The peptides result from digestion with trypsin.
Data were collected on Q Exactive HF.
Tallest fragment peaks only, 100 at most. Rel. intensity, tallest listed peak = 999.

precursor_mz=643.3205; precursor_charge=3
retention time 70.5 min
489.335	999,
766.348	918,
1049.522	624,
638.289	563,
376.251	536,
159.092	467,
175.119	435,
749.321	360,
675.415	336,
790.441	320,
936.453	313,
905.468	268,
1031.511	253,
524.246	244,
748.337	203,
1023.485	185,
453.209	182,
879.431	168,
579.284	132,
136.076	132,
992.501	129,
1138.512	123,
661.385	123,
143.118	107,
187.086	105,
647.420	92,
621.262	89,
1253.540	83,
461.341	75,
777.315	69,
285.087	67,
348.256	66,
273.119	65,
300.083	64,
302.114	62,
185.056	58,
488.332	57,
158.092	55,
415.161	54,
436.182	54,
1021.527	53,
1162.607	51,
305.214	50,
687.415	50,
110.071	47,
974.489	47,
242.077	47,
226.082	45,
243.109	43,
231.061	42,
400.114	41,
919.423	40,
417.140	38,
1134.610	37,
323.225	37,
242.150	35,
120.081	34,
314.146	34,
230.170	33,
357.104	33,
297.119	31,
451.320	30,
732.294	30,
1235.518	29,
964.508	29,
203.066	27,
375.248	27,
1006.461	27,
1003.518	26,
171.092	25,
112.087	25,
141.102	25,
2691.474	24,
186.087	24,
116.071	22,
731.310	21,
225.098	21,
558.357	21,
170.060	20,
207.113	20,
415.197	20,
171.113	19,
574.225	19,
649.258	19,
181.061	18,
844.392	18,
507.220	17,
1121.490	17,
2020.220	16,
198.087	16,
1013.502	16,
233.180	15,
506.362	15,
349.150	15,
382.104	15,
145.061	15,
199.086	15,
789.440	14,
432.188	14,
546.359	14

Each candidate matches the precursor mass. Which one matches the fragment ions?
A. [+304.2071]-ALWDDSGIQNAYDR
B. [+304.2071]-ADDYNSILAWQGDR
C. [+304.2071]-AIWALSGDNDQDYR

Selected: A, [+304.2071]-ALWDDSGIQNAYDR. Count of matched b and y ions: 18 for A, 2 for B and 6 for C.

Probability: 0.99
Explained peaks:
ion	m/z
imm(R-NH3)	112.087
imm(Y)	136.076
int GI-CO	143.118
int SG	145.061
y1-NH3	158.092
imm(W)	159.092
int GI	171.113
y1	175.119
int DS-H2O	185.056
int NA	186.087
int DS	203.066
int DD	231.061
int IQ	242.150
int QN	243.109
y2-NH3	273.119
int WD	302.114
whole tag	305.214
int QNA	314.146
a1	348.256
int NAY	349.150
b1	376.251
int LWD	415.197
int WDD	417.140
y3-NH3	436.182
y3	453.209
a2	461.341
b2	489.335
y4-NH3	507.220
y4	524.246
y5-NH3	621.262
y5	638.289
a3	647.420
b3	675.415
y6-H2O	748.337
y6-NH3	749.321
y6	766.348
b4	790.441
y7	879.431
b5	905.468
y8-NH3	919.423
y8	936.453
a6	964.508
b6-H2O	974.489
b6	992.501
y9-NH3	1006.461
a7	1021.527
y9	1023.485
b7-H2O	1031.511
b7	1049.522
y10-NH3	1121.490
a8	1134.610
y10	1138.512
b8	1162.607
y11-H2O	1235.518
y11	1253.540